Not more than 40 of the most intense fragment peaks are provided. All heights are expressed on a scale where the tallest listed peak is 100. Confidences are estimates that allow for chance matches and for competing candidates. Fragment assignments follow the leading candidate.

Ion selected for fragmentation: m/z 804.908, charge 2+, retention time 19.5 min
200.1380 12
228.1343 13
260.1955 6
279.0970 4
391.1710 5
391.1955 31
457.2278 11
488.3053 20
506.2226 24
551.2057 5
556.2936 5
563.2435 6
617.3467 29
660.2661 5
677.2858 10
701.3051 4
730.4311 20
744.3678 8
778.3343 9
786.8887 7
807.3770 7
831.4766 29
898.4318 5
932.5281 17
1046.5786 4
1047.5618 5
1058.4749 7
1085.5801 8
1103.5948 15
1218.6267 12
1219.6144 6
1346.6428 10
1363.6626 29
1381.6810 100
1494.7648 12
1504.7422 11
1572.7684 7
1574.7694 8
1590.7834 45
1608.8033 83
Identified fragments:
y(12) 1381.68
p 1608.80
b(3) 391.20
y(12)-H2O 1363.66
y(7) 831.48
y(5) 617.35
b(4) 506.22
y(6) 730.43
y(4) 488.31
y(8) 932.53
y(10) 1103.59
b(2) 228.13
y(13) 1494.76
y(11) 1218.63
a(2) 200.14
b(6) 677.29
b(7) 778.33
y(10)-H2O 1085.58
b(5) 563.24
y(2) 260.20
b(6)-NH3 660.27
internal YD 279.10
y(9) 1046.58
Best candidate: NIYDGNTTIEEVLK - 99%
Mods: none | Formula: C70H113N17O26 | Matched intensity: 76% | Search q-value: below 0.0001 | Protein match: Type II secretion system protein E (Amuc_1585, B2ULL8) | Protein positions: 537-550 | Organism: Akkermansia muciniphila | Stretches of unproven order: E11-V12, L13-K14

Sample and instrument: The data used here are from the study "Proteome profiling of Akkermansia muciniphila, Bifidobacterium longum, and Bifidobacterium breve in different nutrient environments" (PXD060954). The sample is from Akkermansia muciniphila ATCC BAA-835. The sample: strain: ATCC BAA-835; treatment: monoculture; medium: BHI base medium; material: cell pellet; time: 24 h. The digestion used trypsin. Data acquired on timsTOF Pro.